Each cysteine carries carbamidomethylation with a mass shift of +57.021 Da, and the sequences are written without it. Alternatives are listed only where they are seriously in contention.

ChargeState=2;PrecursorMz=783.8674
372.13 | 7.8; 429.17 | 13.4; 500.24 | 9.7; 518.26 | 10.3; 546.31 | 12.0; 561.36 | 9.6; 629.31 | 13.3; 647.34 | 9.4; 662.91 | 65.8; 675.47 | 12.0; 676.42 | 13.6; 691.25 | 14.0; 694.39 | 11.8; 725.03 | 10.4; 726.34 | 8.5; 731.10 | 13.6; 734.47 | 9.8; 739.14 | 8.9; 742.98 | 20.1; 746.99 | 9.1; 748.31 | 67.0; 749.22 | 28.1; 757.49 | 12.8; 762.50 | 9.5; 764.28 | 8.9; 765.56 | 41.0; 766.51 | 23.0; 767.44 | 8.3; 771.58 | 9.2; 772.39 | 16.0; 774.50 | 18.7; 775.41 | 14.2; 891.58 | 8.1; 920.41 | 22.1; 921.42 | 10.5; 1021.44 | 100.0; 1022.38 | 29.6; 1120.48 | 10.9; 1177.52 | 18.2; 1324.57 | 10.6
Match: EIFGVTDEDADSLR
Confidence: firm
Also possible: none close
Modifications: none | Chemical formula: C66H103N17O27 | Monoisotopic mass: 1565.7209 Da | Explained intensity: 49% | Observed mass: 1565.720 Da | Stretches of unproven order: E1-I2, A10-R14
Fragment annotation: 372.13 (b3-H2O); 429.17 (b4-H2O); 518.26 (a5); 546.31 (b5); 561.36 (y5); 629.31 (b6-H2O); 647.34 (b6); 662.91 (y12++); 676.42 (y6); 762.50 (b7); 920.41 (y8); 921.42 (y8 iso1); 1021.44 (y9); 1022.38 (y9 iso1); 1120.48 (y10); 1177.52 (y11); 1324.57 (y12)

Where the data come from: Proteins were cut into peptides with trypsin. The fragmentation method was CID. Low-resolution MS/MS; allow 0.5 m/z on fragment masses.